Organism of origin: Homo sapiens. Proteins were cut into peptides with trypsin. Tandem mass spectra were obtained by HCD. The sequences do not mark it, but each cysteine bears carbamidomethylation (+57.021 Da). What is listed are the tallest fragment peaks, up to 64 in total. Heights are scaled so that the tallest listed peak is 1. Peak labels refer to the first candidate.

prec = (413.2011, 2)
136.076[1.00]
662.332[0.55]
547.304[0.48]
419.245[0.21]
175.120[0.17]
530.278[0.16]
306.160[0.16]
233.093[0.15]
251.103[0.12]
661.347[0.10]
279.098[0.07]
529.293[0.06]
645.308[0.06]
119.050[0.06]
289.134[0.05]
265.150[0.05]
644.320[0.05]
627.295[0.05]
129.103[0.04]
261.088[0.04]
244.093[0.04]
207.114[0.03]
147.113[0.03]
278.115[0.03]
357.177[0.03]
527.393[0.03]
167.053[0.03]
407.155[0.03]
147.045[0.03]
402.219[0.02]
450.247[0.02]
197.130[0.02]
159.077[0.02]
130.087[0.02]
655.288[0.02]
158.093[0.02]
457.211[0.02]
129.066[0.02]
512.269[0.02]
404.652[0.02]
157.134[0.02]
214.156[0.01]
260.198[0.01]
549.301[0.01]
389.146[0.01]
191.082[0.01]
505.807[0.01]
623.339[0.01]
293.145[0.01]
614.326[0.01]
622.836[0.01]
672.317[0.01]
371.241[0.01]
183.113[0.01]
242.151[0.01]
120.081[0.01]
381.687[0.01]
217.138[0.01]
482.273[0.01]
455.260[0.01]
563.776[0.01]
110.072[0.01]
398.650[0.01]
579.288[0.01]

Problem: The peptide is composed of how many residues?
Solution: Peptide length = 6 residues.

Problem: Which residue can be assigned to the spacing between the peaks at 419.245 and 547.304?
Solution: Taking the difference yields 128.059, in agreement with glutamine (Q), residue mass 128.059.

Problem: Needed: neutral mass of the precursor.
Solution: Neutral mass: 824.388 Da; formula: (m/z − 1.00728) × 2.

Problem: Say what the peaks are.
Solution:
136.076 Imm-Y
158.093 y1-17
175.120 y1
214.156 internal-QL-28
242.151 internal-QL
244.093 internal-N[+0.9840]Q
251.103 a2
261.088 b2-18
279.098 b2
289.134 y2-17
306.160 y2
357.177 internal-N[+0.9840]QL
389.146 b3-18
402.219 y3-17
407.155 b3
419.245 y3
529.293 y4-18
530.278 y4-17
547.304 y4
645.308 y5-17
662.332 y5

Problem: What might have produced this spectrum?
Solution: YN[+0.9840]QLMR
Estimated probability: 0.99

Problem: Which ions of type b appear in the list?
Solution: b2 and b3.

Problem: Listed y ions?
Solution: y1, y2, y3, y4 and y5.